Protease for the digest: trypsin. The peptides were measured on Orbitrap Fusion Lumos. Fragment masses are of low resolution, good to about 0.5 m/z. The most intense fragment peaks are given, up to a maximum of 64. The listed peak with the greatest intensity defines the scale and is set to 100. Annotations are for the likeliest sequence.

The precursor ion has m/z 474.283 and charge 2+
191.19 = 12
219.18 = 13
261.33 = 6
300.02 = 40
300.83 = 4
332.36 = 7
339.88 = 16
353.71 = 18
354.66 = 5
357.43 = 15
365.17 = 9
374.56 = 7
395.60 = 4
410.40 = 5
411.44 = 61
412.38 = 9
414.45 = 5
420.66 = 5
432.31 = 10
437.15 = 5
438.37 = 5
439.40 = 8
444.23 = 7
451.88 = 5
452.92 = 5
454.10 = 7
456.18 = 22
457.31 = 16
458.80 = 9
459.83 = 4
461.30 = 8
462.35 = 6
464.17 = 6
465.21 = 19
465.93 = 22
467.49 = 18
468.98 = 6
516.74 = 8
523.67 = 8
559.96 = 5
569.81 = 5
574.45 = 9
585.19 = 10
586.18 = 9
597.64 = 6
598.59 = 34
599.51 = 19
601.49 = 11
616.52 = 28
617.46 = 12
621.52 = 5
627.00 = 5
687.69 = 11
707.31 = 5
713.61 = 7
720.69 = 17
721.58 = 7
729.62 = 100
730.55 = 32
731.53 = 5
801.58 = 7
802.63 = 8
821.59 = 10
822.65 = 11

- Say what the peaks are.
  261.33 [y2+ +NK]; 374.56 [y3+ +L]; 616.52 [y5+ +EI]; 729.62 [y6+ +L]; 219.18 [b2+ +AF]; 332.36 [b3+ +L]; 461.30 [b4+ +E]; 574.45 [b5+ +I]; 687.69 [b6+ +L]; 801.58 [b7+ +N]; 357.43 [y3-NH3+]; 300.02 [y5-H2O++]; 191.19 [a2+]; 465.21 [parent-H2O++]; 617.46 [y5+ iso1]; 730.55 [y6+ iso1]

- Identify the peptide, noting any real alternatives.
  AFLEILNK (secure, 99%)

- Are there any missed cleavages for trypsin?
  Count: 0.

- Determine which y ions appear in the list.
  y2, y3, y5 and y6.

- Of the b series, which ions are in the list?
  b2, b3, b4, b5, b6 and b7.

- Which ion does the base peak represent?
  Peak at m/z 729.62, assigned y6+: the last 6 residues (LEILNK), charge 1+.